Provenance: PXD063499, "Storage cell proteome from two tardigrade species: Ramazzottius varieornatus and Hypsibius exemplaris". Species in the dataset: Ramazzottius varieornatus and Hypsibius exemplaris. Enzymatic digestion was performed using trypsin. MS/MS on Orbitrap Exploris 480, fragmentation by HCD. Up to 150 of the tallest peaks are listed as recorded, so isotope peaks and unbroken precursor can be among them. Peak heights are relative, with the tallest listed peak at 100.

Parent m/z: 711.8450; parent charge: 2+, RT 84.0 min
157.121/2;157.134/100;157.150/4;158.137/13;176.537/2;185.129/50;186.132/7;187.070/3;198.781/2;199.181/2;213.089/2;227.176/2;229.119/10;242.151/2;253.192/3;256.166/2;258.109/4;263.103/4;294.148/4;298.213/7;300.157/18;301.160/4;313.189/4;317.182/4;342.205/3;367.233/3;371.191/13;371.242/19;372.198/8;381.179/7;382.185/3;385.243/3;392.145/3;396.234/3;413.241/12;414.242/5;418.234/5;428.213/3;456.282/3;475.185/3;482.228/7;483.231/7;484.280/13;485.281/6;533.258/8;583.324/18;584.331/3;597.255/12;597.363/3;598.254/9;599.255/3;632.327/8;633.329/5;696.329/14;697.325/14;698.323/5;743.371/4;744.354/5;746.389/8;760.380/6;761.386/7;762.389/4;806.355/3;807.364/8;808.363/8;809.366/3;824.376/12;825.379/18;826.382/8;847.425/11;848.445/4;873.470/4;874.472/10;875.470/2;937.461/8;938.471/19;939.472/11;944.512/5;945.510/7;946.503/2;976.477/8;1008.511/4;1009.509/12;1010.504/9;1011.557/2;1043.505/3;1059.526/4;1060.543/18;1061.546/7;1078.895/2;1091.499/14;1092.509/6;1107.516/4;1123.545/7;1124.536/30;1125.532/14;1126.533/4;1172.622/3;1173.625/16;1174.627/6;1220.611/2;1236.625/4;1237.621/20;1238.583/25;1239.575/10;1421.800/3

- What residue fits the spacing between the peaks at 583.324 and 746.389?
  The match is tyrosine (Y): gap 163.065, residue mass 163.063.

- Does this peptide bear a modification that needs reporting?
  No, none to report.

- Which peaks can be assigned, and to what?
  - 371.242: y(3)
- 583.324: y(5)
- 746.389: y(6)
- 847.425: y(7)
- 976.477: y(8)
- 1091.499: y(9)
- 1238.583: y(10)
- 185.129: b(2)
- 157.134: a(2)
- 392.145: int. FDE
- 158.137: a(2)+i
- 186.132: b(2)+i
- 584.331: y(5)+i
- 1092.509: y(9)+i

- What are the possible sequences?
  AIFDETYPDPVR [fairly high, 90%]

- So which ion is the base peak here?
  The identity of the m/z 157.134 peak is a(2): the first 2 residues (AI), charge 1+, minus CO.

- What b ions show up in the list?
  b2.